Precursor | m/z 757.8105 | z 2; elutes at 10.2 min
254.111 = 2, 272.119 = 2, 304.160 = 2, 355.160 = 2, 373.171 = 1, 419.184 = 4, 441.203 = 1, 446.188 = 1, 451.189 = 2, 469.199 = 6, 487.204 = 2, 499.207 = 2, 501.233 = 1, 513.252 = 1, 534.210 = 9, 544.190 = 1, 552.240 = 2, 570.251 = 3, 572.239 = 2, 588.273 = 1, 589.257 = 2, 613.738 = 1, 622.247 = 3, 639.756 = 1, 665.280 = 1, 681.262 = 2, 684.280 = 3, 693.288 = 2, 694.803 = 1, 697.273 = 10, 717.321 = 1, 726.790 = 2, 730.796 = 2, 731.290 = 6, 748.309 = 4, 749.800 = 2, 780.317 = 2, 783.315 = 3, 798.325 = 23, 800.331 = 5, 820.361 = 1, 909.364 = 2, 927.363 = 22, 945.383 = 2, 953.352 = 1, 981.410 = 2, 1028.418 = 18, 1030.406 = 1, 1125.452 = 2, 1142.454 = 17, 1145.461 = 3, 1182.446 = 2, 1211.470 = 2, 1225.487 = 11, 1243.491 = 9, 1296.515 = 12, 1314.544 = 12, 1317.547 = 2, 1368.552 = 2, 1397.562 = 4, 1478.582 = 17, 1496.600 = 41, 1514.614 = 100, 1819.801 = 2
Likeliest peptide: EAATNTETYDDER (high, 99%)
Molecular formula: C60H91N17O29
Precursor mass error: -6.9 ppm
Share of listed intensity explained: 72%
Backbone bonds with an ion: 11 of 12
Taxon: Periconia digitata
Measured neutral mass: 1513.606 Da
Stretches of unproven order: E12-R13
Identified fragments:
  254.111 b3-H2O
  272.119 b3
  304.160 y2
  355.160 b4-H2O
  373.171 b4
  419.184 y3
  446.188 int TNTE
  469.199 b5-H2O
  487.204 b5
  534.210 y4
  570.251 b6-H2O
  588.273 b6
  613.738 y10-NH3^2
  622.247 y10^2
  684.280 y12-H2O^2
  693.288 y12^2
  697.273 y5
  780.317 y6-H2O
  798.325 y6
  800.331 b8-H2O
  909.364 y7-H2O
  927.363 y7
  981.410 b9
  1028.418 y8
  1125.452 y9-NH3
  1142.454 y9
  1211.470 b11
  1225.487 y10-H2O
  1243.491 y10
  1296.515 y11-H2O
  1314.544 y11
  1368.552 y12-NH3
  1514.614 prec

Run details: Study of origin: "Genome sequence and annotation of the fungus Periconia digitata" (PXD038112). Sample origin: Periconia digitata. Sample details: strain: Y3 (CNCM I-4278); material: mycelium. The protein sample was treated with trypsin for digestion. Acquisition instrument: timsTOF Pro.